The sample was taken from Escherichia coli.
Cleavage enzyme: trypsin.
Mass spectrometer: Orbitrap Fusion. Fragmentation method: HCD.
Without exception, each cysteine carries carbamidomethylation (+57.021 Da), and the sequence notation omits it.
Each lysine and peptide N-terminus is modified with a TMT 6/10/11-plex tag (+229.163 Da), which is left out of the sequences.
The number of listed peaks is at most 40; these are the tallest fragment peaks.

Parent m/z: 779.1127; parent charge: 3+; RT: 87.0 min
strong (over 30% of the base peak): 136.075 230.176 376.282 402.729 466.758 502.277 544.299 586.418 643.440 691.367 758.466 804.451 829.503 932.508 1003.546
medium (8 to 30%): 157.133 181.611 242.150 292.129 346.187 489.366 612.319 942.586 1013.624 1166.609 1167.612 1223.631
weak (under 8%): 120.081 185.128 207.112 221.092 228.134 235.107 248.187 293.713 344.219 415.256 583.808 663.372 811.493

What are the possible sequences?
NAEFLQAYGVAIADGPLK
P(correct): 0.99

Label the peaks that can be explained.
376.282: y1
489.366: y2
586.418: y3
293.713: y3(2+)
643.440: y4
758.466: y5
829.503: y6
942.586: y7
1013.624: y8
344.219: b1
415.256: b2
544.299: b3
691.367: b4
804.451: b5
932.508: b6
1003.546: b7
1166.609: b8
1223.631: b9
811.493: y6-H2O
663.372: a4
157.133: internal-AI-CO
185.128: internal-AI
207.112: internal-AY-CO
221.092: internal-YG
228.134: internal-GVA
235.107: internal-AY
242.150: internal-LQ
292.129: internal-AYG
120.081: immonium F
136.075: immonium Y
1167.612: b8 M+1

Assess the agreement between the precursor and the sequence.
By calculation the m/z is 779.1069, which means an error of +7.4 ppm.

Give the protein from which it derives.
Thiol peroxidase (tpx, P0A864), residues 111 to 128.

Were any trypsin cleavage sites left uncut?
Count: 0.

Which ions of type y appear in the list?
y1, y2, y3, y4, y5, y6, y7 and y8.